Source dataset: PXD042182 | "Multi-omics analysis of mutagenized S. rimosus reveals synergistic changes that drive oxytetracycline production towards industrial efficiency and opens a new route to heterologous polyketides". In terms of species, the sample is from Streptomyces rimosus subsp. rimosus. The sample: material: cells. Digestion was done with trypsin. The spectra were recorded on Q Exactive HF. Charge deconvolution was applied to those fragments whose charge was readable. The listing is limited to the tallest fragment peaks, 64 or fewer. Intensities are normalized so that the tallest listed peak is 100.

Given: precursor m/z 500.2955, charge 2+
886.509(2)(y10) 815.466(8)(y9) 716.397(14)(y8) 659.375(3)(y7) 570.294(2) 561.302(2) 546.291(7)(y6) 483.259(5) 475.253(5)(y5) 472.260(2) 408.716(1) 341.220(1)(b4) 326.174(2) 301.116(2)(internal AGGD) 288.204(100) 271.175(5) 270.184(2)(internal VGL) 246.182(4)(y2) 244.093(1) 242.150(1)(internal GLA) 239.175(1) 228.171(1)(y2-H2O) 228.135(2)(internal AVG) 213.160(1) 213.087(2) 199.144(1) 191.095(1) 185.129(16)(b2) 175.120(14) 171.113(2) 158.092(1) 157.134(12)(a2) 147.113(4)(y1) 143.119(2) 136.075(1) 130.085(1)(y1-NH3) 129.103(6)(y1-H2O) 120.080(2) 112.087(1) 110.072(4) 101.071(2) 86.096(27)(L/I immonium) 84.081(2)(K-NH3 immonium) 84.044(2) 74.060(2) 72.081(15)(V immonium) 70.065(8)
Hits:
* LAVGLAGGDVK (near certain)
Modifications: none
Chemical formula: C44H78N12O14
Calculated monoisotopic mass: 998.5760 Da
Matched intensity: 45%
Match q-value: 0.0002
Protein match: phosphoenolpyruvate--glycerone phosphotransferase (dhaM, A0ABY3ZC83)
Residues: 33-43
Observed mass: 998.576 Da